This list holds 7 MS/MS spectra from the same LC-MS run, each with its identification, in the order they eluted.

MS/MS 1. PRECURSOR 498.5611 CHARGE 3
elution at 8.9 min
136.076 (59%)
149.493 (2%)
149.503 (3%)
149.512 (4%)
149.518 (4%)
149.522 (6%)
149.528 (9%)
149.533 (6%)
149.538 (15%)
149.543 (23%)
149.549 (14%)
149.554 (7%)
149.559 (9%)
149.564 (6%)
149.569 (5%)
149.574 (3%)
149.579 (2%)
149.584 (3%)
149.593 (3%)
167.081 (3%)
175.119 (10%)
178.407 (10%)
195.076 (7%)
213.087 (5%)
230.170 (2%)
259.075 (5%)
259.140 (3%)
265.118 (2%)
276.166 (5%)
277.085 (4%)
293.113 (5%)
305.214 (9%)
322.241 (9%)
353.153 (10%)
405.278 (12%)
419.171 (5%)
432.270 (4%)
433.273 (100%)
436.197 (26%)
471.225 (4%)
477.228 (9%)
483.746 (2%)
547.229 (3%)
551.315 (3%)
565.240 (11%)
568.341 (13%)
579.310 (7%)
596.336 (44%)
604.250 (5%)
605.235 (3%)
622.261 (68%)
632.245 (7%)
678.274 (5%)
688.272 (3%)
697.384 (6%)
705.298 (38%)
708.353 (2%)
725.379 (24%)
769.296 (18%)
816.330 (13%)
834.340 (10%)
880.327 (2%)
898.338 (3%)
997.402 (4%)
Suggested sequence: [+304.2071]-QYEM[+15.9949]GEC[+57.0215]TR
Confidence: firm, 99%
Explained intensity: 71%; Order not shown by the fragments: none
Marked peaks: 175.119 is y(1) +R, 276.166 is y(2) +T, 436.197 is y(3) +C[+57.0215], 565.240 is y(4) +E, 622.261 is y(5) +G, 769.296 is y(6) +M[+15.9949], 898.338 is y(7) +E, 433.273 is b(1) +[+304.2071]-Q, 596.336 is b(2) +Y, 725.379 is b(3) +E, 259.140 is y(2)-NH3, 419.171 is y(3)-NH3, 547.229 is y(4)-H2O, 604.250 is y(5)-H2O, 605.235 is y(5)-NH3, 705.298 is y(6)-CH4SO, 834.340 is y(7)-CH4SO, 880.327 is y(7)-H2O, 997.402 is y(8)-CH4SO, 579.310 is b(2)-NH3, 708.353 is b(3)-NH3, 405.278 is a(1), 568.341 is a(2), 697.384 is a(3), 477.228 is p-CH4SO^3+, 259.075 is EM[+15.9949]-H2O internal, 265.118 is YE-CO internal, 277.085 is EM[+15.9949] internal, 293.113 is YE internal, 136.076 is Imm-Y, 305.214 is cleaved tag

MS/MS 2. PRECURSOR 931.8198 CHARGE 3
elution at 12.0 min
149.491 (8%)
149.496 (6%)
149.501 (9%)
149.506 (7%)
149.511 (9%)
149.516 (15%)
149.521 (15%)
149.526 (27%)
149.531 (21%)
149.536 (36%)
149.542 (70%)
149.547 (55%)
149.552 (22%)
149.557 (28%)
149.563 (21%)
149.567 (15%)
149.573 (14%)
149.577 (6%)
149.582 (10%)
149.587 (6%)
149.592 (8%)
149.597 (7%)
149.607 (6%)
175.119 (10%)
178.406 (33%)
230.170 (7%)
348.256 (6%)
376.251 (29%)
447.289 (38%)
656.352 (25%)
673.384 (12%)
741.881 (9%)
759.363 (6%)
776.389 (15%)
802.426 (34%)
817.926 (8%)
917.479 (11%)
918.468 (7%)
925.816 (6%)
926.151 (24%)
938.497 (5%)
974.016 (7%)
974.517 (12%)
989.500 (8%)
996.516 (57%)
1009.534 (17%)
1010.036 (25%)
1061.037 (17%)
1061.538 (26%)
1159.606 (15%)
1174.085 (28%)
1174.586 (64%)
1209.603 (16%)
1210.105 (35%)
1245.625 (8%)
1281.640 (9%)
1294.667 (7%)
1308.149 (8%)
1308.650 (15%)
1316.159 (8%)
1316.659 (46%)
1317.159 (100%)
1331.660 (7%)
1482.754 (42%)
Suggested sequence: [+304.2071]-AAPEEPQQRPPEAVAAAPAGTTSSR
Confidence: good, 90%
Explained intensity: 48%; Order not shown by the fragments: P3-E4, P6-R9, P10-E12, A13-V14, P18-S24
Marked peaks: 175.119 is y(1) +R, 776.389 is y(8), 918.468 is y(10) +AA, 989.500 is y(11) +A, 1159.606 is y(13) +AV, 1482.754 is y(16) +PPE, 741.881 is y(16)^2+, 996.516 is y(20)^2+, 1061.037 is y(21)^2+ +E, 1174.085 is y(23)^2+ +PE, 1209.603 is y(24)^2+ +A, 376.251 is b(1) +[+304.2071]-A, 447.289 is b(2) +A, 673.384 is b(4) +PE, 802.426 is b(5) +E, 656.352 is b(9)^2+, 817.926 is b(12)^2+ +PPE, 938.497 is b(15)^2+ +AVA, 974.016 is b(16)^2+ +A, 1009.534 is b(17)^2+ +A, 759.363 is y(8)-NH3, 1294.667 is b(9)-NH3, 348.256 is a(1), 925.816 is p-H2O^3+, 926.151 is p-NH3^3+, 974.517 is b(16)^2+ iso1, 1010.036 is b(17)^2+ iso1, 1061.538 is y(21)^2+ iso1, 1174.586 is y(23)^2+ iso1, 1210.105 is y(24)^2+ iso1

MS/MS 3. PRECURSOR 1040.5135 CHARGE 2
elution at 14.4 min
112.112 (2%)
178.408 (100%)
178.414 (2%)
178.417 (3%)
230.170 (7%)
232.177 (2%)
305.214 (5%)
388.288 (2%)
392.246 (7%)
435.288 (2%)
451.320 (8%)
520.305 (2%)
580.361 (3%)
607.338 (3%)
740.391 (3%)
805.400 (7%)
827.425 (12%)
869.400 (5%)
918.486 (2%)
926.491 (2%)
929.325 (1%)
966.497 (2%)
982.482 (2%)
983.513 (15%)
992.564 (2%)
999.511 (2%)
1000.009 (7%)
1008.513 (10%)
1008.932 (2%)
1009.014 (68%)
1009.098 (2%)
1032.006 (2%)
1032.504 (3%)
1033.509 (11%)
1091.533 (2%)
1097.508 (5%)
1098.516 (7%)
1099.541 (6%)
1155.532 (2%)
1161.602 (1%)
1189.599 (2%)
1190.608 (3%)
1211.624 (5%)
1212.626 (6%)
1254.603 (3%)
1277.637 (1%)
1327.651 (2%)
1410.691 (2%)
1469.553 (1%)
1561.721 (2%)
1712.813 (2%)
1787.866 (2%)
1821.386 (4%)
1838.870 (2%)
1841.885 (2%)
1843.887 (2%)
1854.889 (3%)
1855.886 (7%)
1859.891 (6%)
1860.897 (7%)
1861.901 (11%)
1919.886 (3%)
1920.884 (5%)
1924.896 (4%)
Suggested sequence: [+304.2071]-SQSM[+15.9949]DIDGVSC[+57.0215]EK[+304.2071]
Confidence: firm, 99%
Explained intensity: 30%; Order not shown by the fragments: M4-D5
Marked peaks: 451.320 is y(1) +K[+304.2071], 580.361 is y(2) +E, 740.391 is y(3) +C[+57.0215], 827.425 is y(4) +S, 926.491 is y(5) +V, 983.513 is y(6) +G, 1211.624 is y(8) +ID, 392.246 is b(1) +[+304.2071]-S, 520.305 is b(2) +Q, 607.338 is b(3) +S, 869.400 is b(5) +M[+15.9949]D, 982.482 is b(6) +I, 1097.508 is b(7) +D, 805.400 is b(5)-CH4SO, 918.486 is b(6)-CH4SO, 1033.509 is b(7)-CH4SO, 1189.599 is b(9)-CH4SO, 1008.513 is p-CH4SO^2+, 1032.006 is p-NH3^2+, 305.214 is cleaved tag, 1032.504 is p-NH3^2+ iso1, 1190.608 is b(9)-CH4SO iso1, 1212.626 is y(8) iso1

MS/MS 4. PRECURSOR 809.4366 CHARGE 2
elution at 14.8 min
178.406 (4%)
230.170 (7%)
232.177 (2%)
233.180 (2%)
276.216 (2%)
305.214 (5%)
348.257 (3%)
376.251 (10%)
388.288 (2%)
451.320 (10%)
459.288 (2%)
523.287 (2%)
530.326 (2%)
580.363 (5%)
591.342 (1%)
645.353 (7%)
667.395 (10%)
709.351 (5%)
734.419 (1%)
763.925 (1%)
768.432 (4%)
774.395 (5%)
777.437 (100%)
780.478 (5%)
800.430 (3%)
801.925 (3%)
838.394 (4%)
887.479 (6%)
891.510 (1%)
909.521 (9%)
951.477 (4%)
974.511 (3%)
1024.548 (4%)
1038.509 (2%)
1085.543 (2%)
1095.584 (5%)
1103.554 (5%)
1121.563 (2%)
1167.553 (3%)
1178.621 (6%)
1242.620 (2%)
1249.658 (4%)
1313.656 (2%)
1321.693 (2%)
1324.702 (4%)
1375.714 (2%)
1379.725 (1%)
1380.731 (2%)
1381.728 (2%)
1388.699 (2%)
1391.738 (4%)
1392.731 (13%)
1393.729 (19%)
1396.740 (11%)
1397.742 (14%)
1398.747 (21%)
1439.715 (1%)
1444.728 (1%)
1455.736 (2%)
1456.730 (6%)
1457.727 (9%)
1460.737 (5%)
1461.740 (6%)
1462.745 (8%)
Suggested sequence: [+304.2071]-AM[+15.9949]ADELSEK[+304.2071]
Confidence: firm, 99%
Explained intensity: 57%; Order not shown by the fragments: none
Marked peaks: 451.320 is y(1) +K[+304.2071], 580.363 is y(2) +E, 667.395 is y(3) +S, 780.478 is y(4) +L, 909.521 is y(5) +E, 1024.548 is y(6) +D, 1095.584 is y(7) +A, 1242.620 is y(8) +M[+15.9949], 376.251 is b(1) +[+304.2071]-A, 523.287 is b(2) +M[+15.9949], 709.351 is b(4) +AD, 838.394 is b(5) +E, 951.477 is b(6) +L, 1038.509 is b(7) +S, 1167.553 is b(8) +E, 891.510 is y(5)-H2O, 1178.621 is y(8)-CH4SO, 459.288 is b(2)-CH4SO, 530.326 is b(3)-CH4SO, 645.353 is b(4)-CH4SO, 774.395 is b(5)-CH4SO, 887.479 is b(6)-CH4SO, 974.511 is b(7)-CH4SO, 1103.554 is b(8)-CH4SO, 348.257 is a(1), 777.437 is p-CH4SO^2+, 800.430 is p-H2O^2+, 305.214 is cleaved tag

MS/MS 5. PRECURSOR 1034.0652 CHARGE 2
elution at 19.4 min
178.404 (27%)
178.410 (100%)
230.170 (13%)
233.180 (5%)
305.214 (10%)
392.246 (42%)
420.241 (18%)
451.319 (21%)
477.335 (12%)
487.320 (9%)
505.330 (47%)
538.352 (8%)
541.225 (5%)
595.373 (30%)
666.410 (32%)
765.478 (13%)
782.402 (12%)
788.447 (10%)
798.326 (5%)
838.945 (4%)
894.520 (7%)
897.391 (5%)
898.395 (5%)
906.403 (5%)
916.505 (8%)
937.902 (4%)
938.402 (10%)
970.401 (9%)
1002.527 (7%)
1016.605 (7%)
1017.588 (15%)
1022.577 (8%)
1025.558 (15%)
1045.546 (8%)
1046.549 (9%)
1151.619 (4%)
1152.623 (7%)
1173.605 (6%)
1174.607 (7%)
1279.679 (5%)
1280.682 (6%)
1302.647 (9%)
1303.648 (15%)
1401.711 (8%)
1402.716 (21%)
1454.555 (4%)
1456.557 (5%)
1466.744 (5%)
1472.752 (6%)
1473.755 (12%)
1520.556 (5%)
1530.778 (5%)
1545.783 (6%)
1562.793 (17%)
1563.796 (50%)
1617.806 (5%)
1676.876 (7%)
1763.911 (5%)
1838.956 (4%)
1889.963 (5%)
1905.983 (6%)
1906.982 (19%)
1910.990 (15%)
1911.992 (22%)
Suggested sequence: [+304.2071]-SLPGEQEQEVAGSK[+304.2071]
Confidence: firm, 99%
Explained intensity: 44%; Order not shown by the fragments: P3-E5
Marked peaks: 451.319 is y(1) +K[+304.2071], 538.352 is y(2) +S, 595.373 is y(3) +G, 666.410 is y(4) +A, 765.478 is y(5) +V, 894.520 is y(6) +E, 1022.577 is y(7) +Q, 1151.619 is y(8) +E, 1279.679 is y(9) +Q, 1562.793 is y(12) +PGE, 392.246 is b(1) +[+304.2071]-S, 505.330 is b(2) +L, 788.447 is b(5) +PGE, 916.505 is b(6) +Q, 1045.546 is b(7) +E, 1173.605 is b(8) +Q, 1302.647 is b(9) +E, 1401.711 is b(10) +V, 1472.752 is b(11) +A, 1545.783 is y(12)-NH3, 487.320 is b(2)-H2O, 477.335 is a(2), 1025.558 is p-NH3^2+, 541.225 is PGEQE internal, 305.214 is cleaved tag, 1046.549 is b(7) iso1, 1174.607 is b(8) iso1, 1280.682 is y(9) iso1

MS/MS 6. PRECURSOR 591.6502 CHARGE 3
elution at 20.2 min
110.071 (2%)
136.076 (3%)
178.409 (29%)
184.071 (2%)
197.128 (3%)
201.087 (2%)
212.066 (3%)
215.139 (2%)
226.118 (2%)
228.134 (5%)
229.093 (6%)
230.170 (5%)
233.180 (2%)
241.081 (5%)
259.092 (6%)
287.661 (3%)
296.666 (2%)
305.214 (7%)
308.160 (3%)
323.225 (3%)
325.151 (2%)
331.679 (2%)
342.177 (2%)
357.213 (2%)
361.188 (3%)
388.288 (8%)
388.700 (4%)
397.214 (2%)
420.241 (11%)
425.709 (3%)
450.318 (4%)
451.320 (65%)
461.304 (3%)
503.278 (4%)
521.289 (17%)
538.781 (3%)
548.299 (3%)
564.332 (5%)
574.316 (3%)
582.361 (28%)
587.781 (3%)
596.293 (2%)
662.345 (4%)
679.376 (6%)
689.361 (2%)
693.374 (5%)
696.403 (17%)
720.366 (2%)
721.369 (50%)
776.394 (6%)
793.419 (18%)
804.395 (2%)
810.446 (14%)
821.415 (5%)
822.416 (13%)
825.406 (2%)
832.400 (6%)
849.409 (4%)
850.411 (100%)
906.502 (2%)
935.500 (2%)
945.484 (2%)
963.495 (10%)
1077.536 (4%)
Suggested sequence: [+304.2071]-DTAEEINNMK[+304.2071]
Confidence: firm, 99%
Explained intensity: 76%; Order not shown by the fragments: A3-E4
Marked peaks: 451.320 is y(1) +K[+304.2071], 582.361 is y(2) +M, 696.403 is y(3) +N, 810.446 is y(4) +N, 420.241 is b(1) +[+304.2071]-D, 521.289 is b(2) +T, 721.369 is b(4) +AE, 850.411 is b(5) +E, 963.495 is b(6) +I, 1077.536 is b(7) +N, 679.376 is y(3)-NH3, 793.419 is y(4)-NH3, 397.214 is y(4)-NH3^2+, 906.502 is y(5)-NH3, 503.278 is b(2)-H2O, 574.316 is b(3)-H2O, 832.400 is b(5)-H2O, 945.484 is b(6)-H2O, 564.332 is a(3), 693.374 is a(4), 822.416 is a(5), 935.500 is a(6), 201.087 is AE internal, 228.134 is IN internal, 229.093 is NN internal, 241.081 is EE-H2O internal, 259.092 is EE internal, 342.177 is INN internal, 305.214 is cleaved tag

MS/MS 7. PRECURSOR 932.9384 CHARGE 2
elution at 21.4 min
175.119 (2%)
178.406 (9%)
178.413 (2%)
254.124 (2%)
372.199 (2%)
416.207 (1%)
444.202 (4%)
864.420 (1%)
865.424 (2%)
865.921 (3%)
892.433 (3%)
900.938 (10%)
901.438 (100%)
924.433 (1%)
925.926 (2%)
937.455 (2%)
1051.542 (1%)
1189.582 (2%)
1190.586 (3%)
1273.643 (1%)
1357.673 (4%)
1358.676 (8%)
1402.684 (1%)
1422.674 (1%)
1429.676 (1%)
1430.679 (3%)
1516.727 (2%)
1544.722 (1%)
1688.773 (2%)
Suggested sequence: [+42.0106]-MNRPAPVEISYENM[+15.9949]R
Confidence: good, 90%
Explained intensity: 17%; Order not shown by the fragments: M1-R3, P4-E8, I9-E12, N13-M14
Marked peaks: 175.119 is y(1) +R, 444.202 is b(3) +[+42.0106]-MNR, 937.455 is b(8), 1429.676 is b(12), 372.199 is y(3)-CH4SO, 864.420 is y(7)-CH4SO, 1189.582 is y(10)-CH4SO, 1357.673 is y(12)-CH4SO, 416.207 is a(3), 900.938 is p-CH4SO^2+, 924.433 is p-NH3^2+

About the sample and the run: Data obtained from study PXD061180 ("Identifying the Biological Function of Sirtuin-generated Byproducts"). Origin (species): Homo sapiens. Sample details: strain: HCT116; material: cell lysate; extract: soluble fraction after 48-58 °C heat gradient; multiplexed treatments: water control, O-acetyl-ADP-ribose, ADP-ribose, nicotinamide, NAD, AMP (1 mM each). The protease here was trypsin. Recorded with HCD fragmentation (instrument: Orbitrap Fusion Lumos).